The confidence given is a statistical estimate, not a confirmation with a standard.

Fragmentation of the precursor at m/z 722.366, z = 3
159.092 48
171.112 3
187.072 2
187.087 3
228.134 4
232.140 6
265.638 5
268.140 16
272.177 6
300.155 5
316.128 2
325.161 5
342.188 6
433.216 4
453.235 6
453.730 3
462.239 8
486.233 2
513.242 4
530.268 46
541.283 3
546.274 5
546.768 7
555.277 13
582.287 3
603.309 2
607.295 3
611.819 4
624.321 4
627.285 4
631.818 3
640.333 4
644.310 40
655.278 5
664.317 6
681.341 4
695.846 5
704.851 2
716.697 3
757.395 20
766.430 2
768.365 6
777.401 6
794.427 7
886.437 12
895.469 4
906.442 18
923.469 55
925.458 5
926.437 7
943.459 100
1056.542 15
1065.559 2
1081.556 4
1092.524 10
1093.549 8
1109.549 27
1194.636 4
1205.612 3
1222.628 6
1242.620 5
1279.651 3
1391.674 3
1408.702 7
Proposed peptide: no peptide assigned

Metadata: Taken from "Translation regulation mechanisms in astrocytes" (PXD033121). Sample: Mus musculus. The proteins underwent trypsin digestion. The measurements used Q Exactive HF as the mass spectrometer and HCD for fragmentation.